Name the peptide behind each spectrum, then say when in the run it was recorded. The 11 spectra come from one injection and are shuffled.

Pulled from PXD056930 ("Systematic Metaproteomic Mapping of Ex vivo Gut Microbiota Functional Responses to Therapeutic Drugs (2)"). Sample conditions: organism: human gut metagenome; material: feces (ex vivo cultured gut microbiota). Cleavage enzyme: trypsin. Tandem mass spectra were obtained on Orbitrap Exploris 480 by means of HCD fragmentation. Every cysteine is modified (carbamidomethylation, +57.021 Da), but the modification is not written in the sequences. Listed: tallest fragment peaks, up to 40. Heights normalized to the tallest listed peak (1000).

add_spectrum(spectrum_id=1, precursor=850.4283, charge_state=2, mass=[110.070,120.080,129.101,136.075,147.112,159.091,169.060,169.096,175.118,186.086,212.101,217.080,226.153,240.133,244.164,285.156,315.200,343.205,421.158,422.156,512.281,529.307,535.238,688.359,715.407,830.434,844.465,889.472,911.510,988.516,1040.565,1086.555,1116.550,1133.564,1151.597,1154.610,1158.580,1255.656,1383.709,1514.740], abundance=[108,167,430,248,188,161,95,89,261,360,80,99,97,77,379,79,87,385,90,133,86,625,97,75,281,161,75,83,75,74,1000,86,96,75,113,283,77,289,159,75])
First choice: GQMGATNPLDSVPGSIR, probability 0.99
Explained peaks: 169.060 [b2-NH3]; 175.118 [y1]; 186.086 [b2]; 212.101 [NP internal]; 512.281 [y5-NH3]; 529.307 [y5]; 715.407 [y7]; 830.434 [y8]; 1040.565 [y10]; 1154.610 [y11]; 1255.656 [y12]; 1383.709 [y14]
RT (min): 34.5

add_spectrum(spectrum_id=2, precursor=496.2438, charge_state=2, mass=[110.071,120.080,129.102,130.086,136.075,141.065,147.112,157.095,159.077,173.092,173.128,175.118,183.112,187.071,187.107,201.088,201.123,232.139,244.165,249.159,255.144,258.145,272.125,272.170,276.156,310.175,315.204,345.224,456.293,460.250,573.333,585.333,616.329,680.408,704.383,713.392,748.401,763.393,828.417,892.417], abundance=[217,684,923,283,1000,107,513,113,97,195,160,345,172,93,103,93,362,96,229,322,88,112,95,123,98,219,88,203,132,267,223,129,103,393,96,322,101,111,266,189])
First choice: VGDM[Oxidation]IDLGR, probability 0.90
Explained peaks: 129.102 [a2]; 157.095 [b2]; 175.118 [y1]; 232.139 [y2]; 272.125 [b3]; 345.224 [y3]; 460.250 [y4]; 573.333 [y5]; 828.417 [y8-CH4SO]; 892.417 [y8]
RT (min): 21.7

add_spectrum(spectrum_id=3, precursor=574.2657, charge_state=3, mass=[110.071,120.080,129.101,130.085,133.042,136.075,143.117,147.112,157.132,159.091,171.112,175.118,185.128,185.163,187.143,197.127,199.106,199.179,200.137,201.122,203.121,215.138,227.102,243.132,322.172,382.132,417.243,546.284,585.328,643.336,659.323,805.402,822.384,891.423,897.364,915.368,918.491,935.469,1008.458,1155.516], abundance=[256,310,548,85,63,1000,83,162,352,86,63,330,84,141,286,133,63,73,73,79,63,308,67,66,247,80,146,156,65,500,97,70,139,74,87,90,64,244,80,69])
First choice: AIEDHFDSYPELER, probability 0.99
Explained peaks: 110.071 [immonium H]; 120.080 [immonium F]; 136.075 [immonium Y]; 157.132 [a2]; 175.118 [y1]; 185.128 [b2]; 199.106 [PE-CO internal]; 215.138 [IE-CO internal]; 227.102 [PE internal]; 243.132 [IE internal]; 322.172 [y5(2+)]; 382.132 [EDH internal]; 417.243 [y3]; 546.284 [y4]; 643.336 [y5]; 897.364 [b8-H2O]; 1008.458 [y8]; 1155.516 [y9]
RT (min): 31.9

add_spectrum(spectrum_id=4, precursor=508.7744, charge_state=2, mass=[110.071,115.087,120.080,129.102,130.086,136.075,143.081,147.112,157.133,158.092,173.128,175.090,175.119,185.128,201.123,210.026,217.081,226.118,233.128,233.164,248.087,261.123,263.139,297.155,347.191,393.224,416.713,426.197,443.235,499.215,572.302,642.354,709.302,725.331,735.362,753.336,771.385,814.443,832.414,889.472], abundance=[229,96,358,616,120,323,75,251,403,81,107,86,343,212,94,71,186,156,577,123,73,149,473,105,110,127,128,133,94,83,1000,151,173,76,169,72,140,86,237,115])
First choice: IAPYPQAEK, probability 0.99
Explained peaks: 129.102 [y1-H2O]; 130.086 [y1-NH3]; 136.075 [immonium Y]; 147.112 [y1]; 157.133 [a2]; 185.128 [b2]; 297.155 [PQA internal]; 347.191 [y3]; 416.713 [y7(2+)]; 426.197 [PQAE internal]; 572.302 [y5]; 735.362 [y6]; 832.414 [y7]
RT (min): 15.5

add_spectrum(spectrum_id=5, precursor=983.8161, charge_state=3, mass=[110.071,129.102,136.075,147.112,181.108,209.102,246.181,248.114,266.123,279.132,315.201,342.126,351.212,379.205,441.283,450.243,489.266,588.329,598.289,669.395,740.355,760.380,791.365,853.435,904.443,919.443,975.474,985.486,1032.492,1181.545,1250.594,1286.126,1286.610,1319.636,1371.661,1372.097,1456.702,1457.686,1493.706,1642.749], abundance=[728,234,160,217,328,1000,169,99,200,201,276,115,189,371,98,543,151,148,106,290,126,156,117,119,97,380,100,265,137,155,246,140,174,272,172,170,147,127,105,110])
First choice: HAGIAPEDIQYLNAHGTSTNVGDVNEVK, probability 0.99
Explained peaks: 110.071 [immonium H]; 129.102 [y1-H2O]; 136.075 [immonium Y]; 147.112 [y1]; 181.108 [a2]; 209.102 [b2]; 246.181 [y2]; 248.114 [b3-H2O]; 266.123 [b3]; 342.126 [PED internal]; 351.212 [a4]; 379.205 [b4]; 450.243 [b5]; 489.266 [y4]; 588.329 [y5]; 598.289 [b11(2+)]; 760.380 [y7]; 791.365 [b8]; 904.443 [b9]; 1032.492 [b10]; 1181.545 [b23(2+)]; 1250.594 [y23(2+)]; 1286.126 [y24(2+)]; 1319.636 [y13]; 1456.702 [y14]
RT (min): 32.7

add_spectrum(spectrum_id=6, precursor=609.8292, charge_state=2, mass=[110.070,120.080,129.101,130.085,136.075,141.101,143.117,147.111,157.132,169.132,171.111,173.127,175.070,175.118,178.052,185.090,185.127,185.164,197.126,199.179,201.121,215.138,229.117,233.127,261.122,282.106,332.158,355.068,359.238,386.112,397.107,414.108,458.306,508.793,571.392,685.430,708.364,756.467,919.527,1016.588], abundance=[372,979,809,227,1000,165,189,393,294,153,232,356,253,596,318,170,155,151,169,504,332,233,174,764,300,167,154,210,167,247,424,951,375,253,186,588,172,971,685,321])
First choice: DSPYANIVAIR, probability 0.99
Explained peaks: 136.075 [immonium Y]; 175.070 [a2]; 175.118 [y1]; 282.106 [b3-H2O]; 332.158 [PYA internal]; 359.238 [y3]; 458.306 [y4]; 508.793 [y9(2+)]; 571.392 [y5]; 685.430 [y6]; 756.467 [y7]; 919.527 [y8]; 1016.588 [y9]
RT (min): 35.4

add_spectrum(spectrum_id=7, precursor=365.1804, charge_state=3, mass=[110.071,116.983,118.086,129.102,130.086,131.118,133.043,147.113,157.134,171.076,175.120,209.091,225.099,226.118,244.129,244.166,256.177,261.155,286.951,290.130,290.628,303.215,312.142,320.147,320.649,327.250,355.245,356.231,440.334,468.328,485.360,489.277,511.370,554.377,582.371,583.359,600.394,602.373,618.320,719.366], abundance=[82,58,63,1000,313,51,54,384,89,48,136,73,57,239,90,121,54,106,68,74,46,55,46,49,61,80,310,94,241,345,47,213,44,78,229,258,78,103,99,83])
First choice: LCTTEADRK, probability 0.99
Explained peaks: 129.102 [y1-H2O]; 130.086 [y1-NH3]; 133.043 [immonium C(cam)]; 147.113 [y1]; 303.215 [y2]; 489.277 [y4]; 618.320 [y5]; 719.366 [y6]
RT (min): 6.2

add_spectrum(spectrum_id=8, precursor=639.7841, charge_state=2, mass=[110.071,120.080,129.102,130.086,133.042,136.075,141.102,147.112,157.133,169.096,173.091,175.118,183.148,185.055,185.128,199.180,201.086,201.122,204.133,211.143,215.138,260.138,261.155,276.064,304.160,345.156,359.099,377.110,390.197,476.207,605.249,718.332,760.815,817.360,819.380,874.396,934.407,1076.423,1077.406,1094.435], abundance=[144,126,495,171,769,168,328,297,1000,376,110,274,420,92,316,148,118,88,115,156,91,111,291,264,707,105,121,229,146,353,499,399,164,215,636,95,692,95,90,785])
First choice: ALCDTLEGDER, probability 0.99
Explained peaks: 133.042 [immonium C(cam)]; 157.133 [a2]; 175.118 [y1]; 185.128 [b2]; 215.138 [TL internal]; 276.064 [CD internal]; 304.160 [y2]; 345.156 [b3]; 359.099 [CDT-H2O internal]; 377.110 [CDT internal]; 476.207 [y4]; 605.249 [y5]; 718.332 [y6]; 819.380 [y7]; 934.407 [y8]; 1076.423 [y9-H2O]; 1077.406 [y9-NH3]; 1094.435 [y9]
RT (min): 22.5

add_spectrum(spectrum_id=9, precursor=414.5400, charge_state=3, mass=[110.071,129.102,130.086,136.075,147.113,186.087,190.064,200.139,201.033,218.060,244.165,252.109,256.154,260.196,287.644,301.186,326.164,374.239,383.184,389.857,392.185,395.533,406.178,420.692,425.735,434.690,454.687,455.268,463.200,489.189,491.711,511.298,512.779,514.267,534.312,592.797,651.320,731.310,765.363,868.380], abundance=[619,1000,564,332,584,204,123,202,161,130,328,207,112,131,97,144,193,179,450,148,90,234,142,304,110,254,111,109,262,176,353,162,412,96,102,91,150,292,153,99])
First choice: GCDRLEHNIK, probability 0.99
Explained peaks: 110.071 [immonium H]; 129.102 [y1-H2O]; 130.086 [y1-NH3]; 147.113 [y1]; 190.064 [a2]; 218.060 [b2]; 252.109 [HN internal]; 256.154 [y4(2+)]; 260.196 [y2]; 374.239 [y3]; 395.533 [y9(3+)]; 434.690 [b7(2+)]; 455.268 [y7(2+)]; 489.189 [b4]; 491.711 [b8(2+)]; 511.298 [y4]; 512.779 [y8(2+)]; 592.797 [y9(2+)]; 731.310 [b6]; 868.380 [b7]
RT (min): 10.0

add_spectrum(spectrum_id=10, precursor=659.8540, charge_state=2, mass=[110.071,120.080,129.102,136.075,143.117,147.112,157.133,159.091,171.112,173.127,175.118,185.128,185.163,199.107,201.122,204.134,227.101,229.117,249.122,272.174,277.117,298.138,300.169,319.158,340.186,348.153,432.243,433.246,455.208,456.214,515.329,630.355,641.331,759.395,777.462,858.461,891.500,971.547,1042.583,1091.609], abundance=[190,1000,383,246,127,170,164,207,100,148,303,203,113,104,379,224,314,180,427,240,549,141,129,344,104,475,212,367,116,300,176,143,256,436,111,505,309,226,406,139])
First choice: FEALVEDLVQR, probability 0.99
Explained peaks: 120.080 [immonium F]; 157.133 [AL-CO internal]; 175.118 [y1]; 185.128 [AL internal]; 201.122 [VE-CO internal]; 229.117 [VE internal]; 249.122 [a2]; 277.117 [b2]; 348.153 [b3]; 515.329 [y4]; 630.355 [y5]; 759.395 [y6]; 858.461 [y7]; 971.547 [y8]; 1042.583 [y9]
RT (min): 43.2

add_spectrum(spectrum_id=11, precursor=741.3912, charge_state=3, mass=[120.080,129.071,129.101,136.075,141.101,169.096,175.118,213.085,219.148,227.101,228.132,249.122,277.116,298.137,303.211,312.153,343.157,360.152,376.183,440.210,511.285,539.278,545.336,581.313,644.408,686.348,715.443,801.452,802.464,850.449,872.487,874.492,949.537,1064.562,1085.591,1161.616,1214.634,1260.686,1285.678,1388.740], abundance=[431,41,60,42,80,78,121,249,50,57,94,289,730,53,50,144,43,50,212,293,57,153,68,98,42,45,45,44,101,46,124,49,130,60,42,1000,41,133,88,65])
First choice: FEVFPDVQVPDFSAVELKR, probability 0.99
Explained peaks: 120.080 [immonium F]; 175.118 [y1]; 213.085 [PD internal]; 228.132 [VQ internal]; 249.122 [a2]; 277.116 [b2]; 303.211 [y2]; 312.153 [PDV internal]; 343.157 [DVQ internal]; 360.152 [FPD internal]; 376.183 [b3]; 440.210 [PDVQ internal]; 539.278 [PDVQV internal]; 545.336 [y4]; 581.313 [y10(2+)]; 644.408 [y5]; 715.443 [y6]; 802.464 [y7]; 850.449 [y15(2+)]; 949.537 [y8]; 1064.562 [y9]; 1161.616 [y10]; 1260.686 [y11]; 1388.740 [y12]
RT (min): 52.8